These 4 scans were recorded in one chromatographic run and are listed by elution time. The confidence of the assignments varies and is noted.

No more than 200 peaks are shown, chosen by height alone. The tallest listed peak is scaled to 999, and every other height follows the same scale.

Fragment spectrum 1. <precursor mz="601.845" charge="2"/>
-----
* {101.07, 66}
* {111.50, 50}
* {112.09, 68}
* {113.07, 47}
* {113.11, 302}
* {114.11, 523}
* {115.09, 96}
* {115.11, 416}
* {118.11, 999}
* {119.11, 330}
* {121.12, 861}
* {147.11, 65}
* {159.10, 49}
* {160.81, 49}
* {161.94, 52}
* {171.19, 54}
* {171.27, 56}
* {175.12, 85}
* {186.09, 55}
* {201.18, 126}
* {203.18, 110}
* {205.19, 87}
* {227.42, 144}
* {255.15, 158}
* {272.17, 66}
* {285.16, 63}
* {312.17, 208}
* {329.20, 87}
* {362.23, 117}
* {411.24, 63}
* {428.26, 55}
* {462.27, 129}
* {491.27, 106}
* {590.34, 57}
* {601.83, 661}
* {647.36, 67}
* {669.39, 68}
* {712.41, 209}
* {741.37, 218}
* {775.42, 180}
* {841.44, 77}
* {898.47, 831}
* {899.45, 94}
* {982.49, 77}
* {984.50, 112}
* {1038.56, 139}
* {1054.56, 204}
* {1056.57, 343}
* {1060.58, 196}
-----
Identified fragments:
175.12 → y1
272.17 → y2
329.20 → y3
428.26 → y4
712.41 → y7
841.44 → y8
362.23 → b1
491.27 → b2
590.34 → b3
647.36 → b4
775.42 → b5
255.15 → y2-NH3
312.17 → y3-NH3
411.24 → y4-NH3
285.16 → int(VGQ)
101.07 → imm Q
112.09 → imm R-NH3
113.11 → tag reporter
114.11 → tag reporter
115.11 → tag reporter
118.11 → tag reporter
119.11 → tag reporter
121.12 → tag reporter
Hits:
1. (itraq8)-GEVGQVGPR	0.99
Calculated monoisotopic mass: 1201.6722 Da
Organism: Capra hircus
Measured neutral mass: 1201.675 Da
Order taken from the database: none

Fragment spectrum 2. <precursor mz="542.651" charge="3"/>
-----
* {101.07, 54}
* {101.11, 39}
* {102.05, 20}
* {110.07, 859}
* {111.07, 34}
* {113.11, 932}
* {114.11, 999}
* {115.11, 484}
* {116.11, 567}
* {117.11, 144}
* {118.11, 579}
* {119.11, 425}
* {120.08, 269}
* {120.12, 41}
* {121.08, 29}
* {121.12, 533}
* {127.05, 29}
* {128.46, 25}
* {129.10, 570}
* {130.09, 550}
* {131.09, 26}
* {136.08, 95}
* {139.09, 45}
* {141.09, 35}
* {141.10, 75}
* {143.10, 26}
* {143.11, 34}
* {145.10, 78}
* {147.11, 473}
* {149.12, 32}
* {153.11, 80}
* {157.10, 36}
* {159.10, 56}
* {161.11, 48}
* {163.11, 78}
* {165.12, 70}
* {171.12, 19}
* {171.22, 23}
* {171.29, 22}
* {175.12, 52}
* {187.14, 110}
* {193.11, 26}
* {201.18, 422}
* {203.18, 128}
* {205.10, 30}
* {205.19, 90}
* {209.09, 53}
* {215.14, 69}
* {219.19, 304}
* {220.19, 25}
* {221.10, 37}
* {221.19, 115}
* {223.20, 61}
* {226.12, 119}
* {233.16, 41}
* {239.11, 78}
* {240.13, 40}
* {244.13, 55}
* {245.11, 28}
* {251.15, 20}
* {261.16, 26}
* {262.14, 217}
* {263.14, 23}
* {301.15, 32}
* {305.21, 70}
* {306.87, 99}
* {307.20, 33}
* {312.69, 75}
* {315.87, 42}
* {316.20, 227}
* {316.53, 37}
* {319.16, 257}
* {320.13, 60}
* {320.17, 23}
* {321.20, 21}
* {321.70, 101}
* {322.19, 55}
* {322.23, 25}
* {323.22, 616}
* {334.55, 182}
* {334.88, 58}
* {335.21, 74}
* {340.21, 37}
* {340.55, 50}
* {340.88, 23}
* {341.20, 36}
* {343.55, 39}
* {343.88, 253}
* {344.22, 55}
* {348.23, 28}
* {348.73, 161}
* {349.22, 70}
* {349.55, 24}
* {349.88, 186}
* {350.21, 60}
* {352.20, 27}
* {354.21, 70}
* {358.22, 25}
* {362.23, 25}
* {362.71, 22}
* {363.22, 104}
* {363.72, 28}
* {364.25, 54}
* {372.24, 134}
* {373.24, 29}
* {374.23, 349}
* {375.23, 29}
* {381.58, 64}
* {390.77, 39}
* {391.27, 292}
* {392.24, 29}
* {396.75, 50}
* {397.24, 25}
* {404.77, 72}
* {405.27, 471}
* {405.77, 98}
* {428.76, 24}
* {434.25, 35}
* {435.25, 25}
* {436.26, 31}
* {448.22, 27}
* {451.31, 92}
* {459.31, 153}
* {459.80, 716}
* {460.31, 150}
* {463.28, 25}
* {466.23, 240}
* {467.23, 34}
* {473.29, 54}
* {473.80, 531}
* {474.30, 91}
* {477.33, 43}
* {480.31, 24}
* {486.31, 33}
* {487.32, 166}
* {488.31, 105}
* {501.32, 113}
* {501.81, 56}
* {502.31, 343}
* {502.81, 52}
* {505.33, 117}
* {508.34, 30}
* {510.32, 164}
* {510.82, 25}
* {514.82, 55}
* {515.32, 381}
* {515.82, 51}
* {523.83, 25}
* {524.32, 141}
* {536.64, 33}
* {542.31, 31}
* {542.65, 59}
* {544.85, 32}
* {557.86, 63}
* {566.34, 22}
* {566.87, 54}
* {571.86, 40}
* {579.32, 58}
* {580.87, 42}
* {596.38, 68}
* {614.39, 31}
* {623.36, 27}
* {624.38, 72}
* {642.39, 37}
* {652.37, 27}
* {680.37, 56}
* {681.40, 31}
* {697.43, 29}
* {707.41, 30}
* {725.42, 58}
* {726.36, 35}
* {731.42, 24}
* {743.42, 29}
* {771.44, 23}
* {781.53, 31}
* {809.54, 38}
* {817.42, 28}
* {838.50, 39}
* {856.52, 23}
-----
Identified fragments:
451.31 → y1
566.34 → y2
623.36 → y3
392.24 → b1
505.33 → b2
642.39 → b3
321.70 → b3 2+
743.42 → b4
856.52 → b5
428.76 → b5 2+
487.32 → b2-H2O
624.38 → b3-H2O
312.69 → b3-H2O 2+
725.42 → b4-H2O
363.22 → b4-H2O 2+
838.50 → b5-H2O
579.32 → b8-H2O 2+
364.25 → a1
477.33 → a2
614.39 → a3
536.64 → prec-H2O 3+
542.65 → prec 3+
110.07 → imm H
305.21 → whole tag
113.11 → tag reporter
114.11 → tag reporter
115.11 → tag reporter
116.11 → tag reporter
117.11 → tag reporter
118.11 → tag reporter
119.11 → tag reporter
120.12 → tag reporter
121.12 → tag reporter
111.07 → imm H 13C
363.72 → b4-H2O 2+ 13C
Hits:
1. (itraq8)-SLHTLFGDK(itraq8)	0.70
2. other	0.30
Measured neutral mass: 1624.931 Da

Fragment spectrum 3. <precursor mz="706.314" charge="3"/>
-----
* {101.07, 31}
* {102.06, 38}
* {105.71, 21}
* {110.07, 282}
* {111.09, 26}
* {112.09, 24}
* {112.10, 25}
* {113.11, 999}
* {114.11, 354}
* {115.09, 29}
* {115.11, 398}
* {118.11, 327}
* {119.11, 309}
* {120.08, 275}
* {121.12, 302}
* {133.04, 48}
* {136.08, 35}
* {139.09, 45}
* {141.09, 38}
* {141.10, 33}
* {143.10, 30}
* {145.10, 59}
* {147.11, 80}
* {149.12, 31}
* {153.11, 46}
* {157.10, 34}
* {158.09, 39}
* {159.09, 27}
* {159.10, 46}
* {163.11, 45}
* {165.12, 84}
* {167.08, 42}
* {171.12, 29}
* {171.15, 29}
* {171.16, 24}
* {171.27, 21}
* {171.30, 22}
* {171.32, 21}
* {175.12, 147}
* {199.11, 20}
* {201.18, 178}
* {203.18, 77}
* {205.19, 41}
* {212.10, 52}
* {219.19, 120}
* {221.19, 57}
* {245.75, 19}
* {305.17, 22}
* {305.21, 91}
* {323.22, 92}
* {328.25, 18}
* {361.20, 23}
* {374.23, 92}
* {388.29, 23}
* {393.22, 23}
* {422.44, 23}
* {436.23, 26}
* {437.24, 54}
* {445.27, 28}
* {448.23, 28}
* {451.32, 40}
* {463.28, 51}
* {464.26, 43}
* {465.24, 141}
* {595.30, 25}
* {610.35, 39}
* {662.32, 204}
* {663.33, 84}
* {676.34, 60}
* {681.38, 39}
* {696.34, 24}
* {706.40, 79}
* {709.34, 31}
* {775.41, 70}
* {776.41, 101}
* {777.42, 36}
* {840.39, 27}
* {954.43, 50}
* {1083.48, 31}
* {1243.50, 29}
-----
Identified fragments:
175.12 → y1
361.20 → y2
448.23 → y3
595.30 → y4
709.34 → y5
840.39 → y6
954.43 → y7
1083.48 → y8
1243.50 → y9
465.24 → b1
676.34 → b3
158.09 → y1-NH3
437.24 → a1
102.06 → imm E
112.09 → imm R-NH3
133.04 → imm C(cam)
159.09 → imm W
113.11 → tag reporter
114.11 → tag reporter
115.11 → tag reporter
118.11 → tag reporter
119.11 → tag reporter
121.12 → tag reporter
Hits:
1. (itraq8)-C(cam)PNPTC(cam)ENMNFSWR	0.99
Calculated monoisotopic mass: 2115.9232 Da
Measured neutral mass: 2115.920 Da
Order taken from the database: P2-N3, P4-T5

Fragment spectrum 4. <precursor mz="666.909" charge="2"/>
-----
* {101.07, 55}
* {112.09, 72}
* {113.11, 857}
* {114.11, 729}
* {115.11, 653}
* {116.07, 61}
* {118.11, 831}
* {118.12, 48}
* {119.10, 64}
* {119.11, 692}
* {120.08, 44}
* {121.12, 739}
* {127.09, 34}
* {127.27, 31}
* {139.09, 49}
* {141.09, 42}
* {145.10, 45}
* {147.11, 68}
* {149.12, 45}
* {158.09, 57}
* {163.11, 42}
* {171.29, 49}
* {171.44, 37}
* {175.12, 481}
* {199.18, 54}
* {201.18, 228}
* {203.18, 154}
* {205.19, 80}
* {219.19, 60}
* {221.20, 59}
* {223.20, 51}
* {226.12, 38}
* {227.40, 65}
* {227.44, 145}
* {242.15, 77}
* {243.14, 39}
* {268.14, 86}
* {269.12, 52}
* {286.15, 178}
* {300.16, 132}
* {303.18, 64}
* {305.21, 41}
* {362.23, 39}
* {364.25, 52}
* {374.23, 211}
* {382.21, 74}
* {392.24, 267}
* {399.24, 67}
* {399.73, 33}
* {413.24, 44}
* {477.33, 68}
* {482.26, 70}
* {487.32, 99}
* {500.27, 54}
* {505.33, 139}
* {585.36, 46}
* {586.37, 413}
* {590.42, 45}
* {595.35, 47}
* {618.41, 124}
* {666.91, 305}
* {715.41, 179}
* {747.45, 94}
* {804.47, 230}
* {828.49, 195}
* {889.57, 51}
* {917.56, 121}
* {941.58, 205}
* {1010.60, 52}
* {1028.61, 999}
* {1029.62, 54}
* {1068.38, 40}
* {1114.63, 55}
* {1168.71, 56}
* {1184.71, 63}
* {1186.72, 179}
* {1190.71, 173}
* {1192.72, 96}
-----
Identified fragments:
175.12 → y1
303.18 → y2
586.37 → y5
715.41 → y6
828.49 → y7
941.58 → y8
392.24 → b1
505.33 → b2
618.41 → b3
747.45 → b4
804.47 → b5
917.56 → b6
158.09 → y1-NH3
286.15 → y2-NH3
399.24 → y3-NH3
487.32 → b2-H2O
364.25 → a1
477.33 → a2
590.42 → a3
666.91 → prec 2+
242.15 → int(LQ)
300.16 → int(LEG)
101.07 → imm Q
112.09 → imm R-NH3
305.21 → whole tag
113.11 → tag reporter
114.11 → tag reporter
115.11 → tag reporter
118.11 → tag reporter
118.12 → tag reporter
119.10 → tag reporter
119.11 → tag reporter
121.12 → tag reporter
Hits:
1. (itraq8)-SLLEGLLQR	0.99
Calculated monoisotopic mass: 1331.8080 Da
Measured neutral mass: 1331.803 Da
Order taken from the database: none

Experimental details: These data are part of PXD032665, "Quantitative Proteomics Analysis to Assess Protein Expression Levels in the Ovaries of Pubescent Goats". Organism: Capra hircus. The protease here was trypsin. Instrument of acquisition: Q Exactive HF.